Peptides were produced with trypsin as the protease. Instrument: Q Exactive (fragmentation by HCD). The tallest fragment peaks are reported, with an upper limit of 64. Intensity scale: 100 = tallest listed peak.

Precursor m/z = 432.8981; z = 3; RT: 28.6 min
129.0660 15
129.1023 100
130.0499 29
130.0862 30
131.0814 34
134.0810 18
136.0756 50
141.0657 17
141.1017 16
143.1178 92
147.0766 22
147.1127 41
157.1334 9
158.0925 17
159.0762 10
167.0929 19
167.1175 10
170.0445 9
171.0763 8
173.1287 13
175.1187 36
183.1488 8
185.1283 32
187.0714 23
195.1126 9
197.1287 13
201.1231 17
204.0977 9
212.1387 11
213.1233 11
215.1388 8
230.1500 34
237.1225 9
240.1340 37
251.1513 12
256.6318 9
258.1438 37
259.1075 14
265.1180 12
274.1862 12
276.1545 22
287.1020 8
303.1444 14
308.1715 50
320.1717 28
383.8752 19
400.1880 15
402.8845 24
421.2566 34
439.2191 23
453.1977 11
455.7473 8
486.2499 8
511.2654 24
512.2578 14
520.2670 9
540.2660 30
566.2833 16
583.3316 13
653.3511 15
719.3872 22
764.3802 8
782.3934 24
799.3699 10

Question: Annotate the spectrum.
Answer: 147.1127 y1 +K, 276.1545 y2 +E, 439.2191 y3 +Y, 540.2660 y4 +T, 653.3511 y5 +L, 782.3934 y6 +E, 455.7473 y7^2+ +K, 520.2670 y8^2+ +E, 159.0762 b1 +[Carbamidomethyl]-T, 258.1438 b2 +V, 511.2654 b8^2+, 129.1023 y1-H2O, 130.0862 y1-NH3, 764.3802 y6-H2O, 240.1340 b2-H2O, 131.0814 a1, 230.1500 a2, 136.0756 imm. Y

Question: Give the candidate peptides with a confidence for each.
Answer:
  [Carbamidomethyl]-TVEKELTYEK (prob. 90%)

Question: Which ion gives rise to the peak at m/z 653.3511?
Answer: The peak at m/z 653.3511 belongs to y5, i.e. the last 5 residues (LTYEK), charge 1+.

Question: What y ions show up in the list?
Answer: y1, y2, y3, y4, y5, y6, y7 and y8.

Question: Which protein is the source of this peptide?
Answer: Serpin B6 (SERPINB6, P35237), residues 243 to 252.

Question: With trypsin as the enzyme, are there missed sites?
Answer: 1; cleavage was missed after K4.